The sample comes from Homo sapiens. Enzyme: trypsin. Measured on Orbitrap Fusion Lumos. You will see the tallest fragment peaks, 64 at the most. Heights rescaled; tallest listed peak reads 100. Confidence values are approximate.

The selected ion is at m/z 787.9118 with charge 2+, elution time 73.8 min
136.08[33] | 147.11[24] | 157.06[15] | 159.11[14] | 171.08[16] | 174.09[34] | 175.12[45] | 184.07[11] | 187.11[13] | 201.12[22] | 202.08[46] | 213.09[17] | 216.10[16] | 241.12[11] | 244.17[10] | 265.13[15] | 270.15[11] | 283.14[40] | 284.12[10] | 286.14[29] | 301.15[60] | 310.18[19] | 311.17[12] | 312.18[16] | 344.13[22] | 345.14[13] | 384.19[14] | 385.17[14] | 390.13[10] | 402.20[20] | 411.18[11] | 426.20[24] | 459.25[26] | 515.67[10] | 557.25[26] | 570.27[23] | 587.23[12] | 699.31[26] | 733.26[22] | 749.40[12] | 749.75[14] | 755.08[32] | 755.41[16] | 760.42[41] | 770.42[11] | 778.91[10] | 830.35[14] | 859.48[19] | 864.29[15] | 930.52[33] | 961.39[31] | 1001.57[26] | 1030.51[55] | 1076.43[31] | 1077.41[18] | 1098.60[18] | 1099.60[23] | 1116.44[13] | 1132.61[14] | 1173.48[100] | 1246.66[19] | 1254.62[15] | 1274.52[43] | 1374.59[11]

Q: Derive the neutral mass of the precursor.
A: 1573.809 Da, calculated as (m/z − 1.00728) × 2.

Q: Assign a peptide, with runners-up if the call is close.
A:
#1 QSLNMAAVGITENVK (prob. 99%)

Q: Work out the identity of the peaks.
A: 147.11 = y1 | 216.10 = b2 | 311.17 = b3-H2O | 345.14 = int. TEN | 426.20 = b4-NH3 | 557.25 = b5-NH3 | 699.31 = b7-NH3 | 760.42 = y7 | 778.91 = parent-H2O 2+ | 859.48 = y8 | 930.52 = y9 | 1001.57 = y10 | 1132.61 = y11 | 1246.66 = y12
Probable second peptide in the scan: NSVTPDMMEEMYK (2+), giving 202.08 = b2 | 301.15 = b3 | 310.18 = y2 | 402.20 = b4 | 830.35 = y6 | 1274.52 = y10